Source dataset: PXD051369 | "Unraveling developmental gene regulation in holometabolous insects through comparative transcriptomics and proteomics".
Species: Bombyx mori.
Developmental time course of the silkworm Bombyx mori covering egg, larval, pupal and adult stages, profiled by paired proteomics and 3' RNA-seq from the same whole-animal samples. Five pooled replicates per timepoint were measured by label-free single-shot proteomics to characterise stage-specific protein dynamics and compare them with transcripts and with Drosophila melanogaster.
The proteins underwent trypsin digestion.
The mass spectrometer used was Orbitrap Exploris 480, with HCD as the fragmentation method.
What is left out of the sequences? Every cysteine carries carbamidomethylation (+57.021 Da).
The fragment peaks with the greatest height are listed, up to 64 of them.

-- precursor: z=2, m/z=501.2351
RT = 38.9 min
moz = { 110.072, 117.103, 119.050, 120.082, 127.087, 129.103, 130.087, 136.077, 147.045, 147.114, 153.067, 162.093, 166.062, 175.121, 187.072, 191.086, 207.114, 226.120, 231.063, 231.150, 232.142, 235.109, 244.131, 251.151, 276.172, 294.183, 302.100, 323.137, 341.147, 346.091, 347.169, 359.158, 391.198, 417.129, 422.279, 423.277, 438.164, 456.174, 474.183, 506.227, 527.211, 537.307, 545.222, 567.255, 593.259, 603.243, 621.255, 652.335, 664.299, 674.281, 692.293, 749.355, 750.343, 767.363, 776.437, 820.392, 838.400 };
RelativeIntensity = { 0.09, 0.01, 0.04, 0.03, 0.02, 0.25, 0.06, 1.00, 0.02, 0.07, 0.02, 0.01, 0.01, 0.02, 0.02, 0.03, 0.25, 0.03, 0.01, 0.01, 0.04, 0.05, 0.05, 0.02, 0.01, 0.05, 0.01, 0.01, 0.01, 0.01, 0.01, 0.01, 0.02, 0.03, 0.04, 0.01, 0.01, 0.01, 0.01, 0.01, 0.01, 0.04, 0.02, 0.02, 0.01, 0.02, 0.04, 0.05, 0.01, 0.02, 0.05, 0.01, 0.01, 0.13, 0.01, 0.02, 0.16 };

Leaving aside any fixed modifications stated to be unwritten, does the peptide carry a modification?
Nope.

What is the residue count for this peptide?
Peptide length = 8 residues.

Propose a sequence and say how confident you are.
YADDDKFK (99%)

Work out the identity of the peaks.
120.082 → immonium F
129.103 → y1-H2O
130.087 → y1-NH3
136.077 → immonium Y
147.114 → y1
187.072 → internal-AD
207.114 → a2
231.063 → internal-DD
235.109 → b2
244.131 → internal-DK
276.172 → y2-H2O
294.183 → y2
302.100 → internal-ADD
346.091 → internal-DDD
359.158 → internal-DDK
391.198 → internal-DKF
417.129 → internal-ADDD
422.279 → y3
474.183 → internal-DDDK
506.227 → internal-DDKF
537.307 → y4
652.335 → y5
749.355 → y6-H2O
750.343 → y6-NH3
767.363 → y6
820.392 → y7-H2O
838.400 → y7

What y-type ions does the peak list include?
y1, y2, y3, y4, y5, y6 and y7.

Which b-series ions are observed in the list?
b2.